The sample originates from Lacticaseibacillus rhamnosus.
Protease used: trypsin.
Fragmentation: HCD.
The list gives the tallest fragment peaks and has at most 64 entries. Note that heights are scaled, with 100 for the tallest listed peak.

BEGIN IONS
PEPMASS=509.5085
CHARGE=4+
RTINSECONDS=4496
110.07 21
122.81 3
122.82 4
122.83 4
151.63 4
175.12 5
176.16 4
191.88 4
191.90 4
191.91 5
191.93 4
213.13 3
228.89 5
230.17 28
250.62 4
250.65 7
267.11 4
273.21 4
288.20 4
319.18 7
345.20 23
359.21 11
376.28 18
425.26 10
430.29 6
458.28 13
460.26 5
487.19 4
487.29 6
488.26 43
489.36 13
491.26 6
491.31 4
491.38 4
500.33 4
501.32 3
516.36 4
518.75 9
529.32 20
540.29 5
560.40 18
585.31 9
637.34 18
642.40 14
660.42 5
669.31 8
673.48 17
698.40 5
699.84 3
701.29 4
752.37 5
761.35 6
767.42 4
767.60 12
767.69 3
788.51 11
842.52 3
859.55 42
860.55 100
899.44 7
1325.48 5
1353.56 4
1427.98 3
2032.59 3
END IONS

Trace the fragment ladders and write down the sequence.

Given a precursor m/z of 509.5085 and a charge of 4+, the neutral mass equals 2034.005 Da.

y ions in order from the C-terminus, measured from water plus a proton (19.018):
y1 175.12: +156.10 = R
y2 288.20: +113.08 = L/I
y3 425.26: +137.06 = H
y4 540.29: +115.03 = D
y5 637.34: +97.05 = P
y6 752.37: +115.03 = D
y7 899.44: +147.07 = F
Last y ion to MH+: 1135.57 = a gap, not read here

b fragments, read from the N-terminus, starting with one proton (1.007):
b1 359.21: +358.20 = E with the terminal +229.16
b2 488.26: +129.05 = E
b3 585.31: +97.05 = P
b4 698.40: +113.09 = L/I

Joining the ladders at b 698.40 and y 899.44: 438.18 = a gap, not read here

Putting the steps together: (+229.16)-EEPL[438.18]FDPDHLR. This is not a full sequence. L = Leu or Ile.

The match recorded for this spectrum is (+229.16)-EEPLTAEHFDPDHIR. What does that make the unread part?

- TAEH: calculated 438.186, observed 438.18
The peptide's calculated mass is 2034.001 Da.

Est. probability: 99%
Annotated peaks:
| m/z | ion |
|---|---|
| 110.07 | immonium H |
| 175.12 | y1 |
| 213.13 | y3^2 |
| 230.17 | whole tag |
| 288.20 | y2 |
| 319.18 | y5^2 |
| 359.21 | b1 |
| 425.26 | y3 |
| 460.26 | a2 |
| 488.26 | b2 |
| 518.75 | y8^2 |
| 540.29 | y4 |
| 585.31 | b3 |
| 637.34 | y5 |
| 669.31 | y11^2 |
| 698.40 | b4 |
| 699.84 | b10^2 |
| 752.37 | y6 |
| 899.44 | y7 |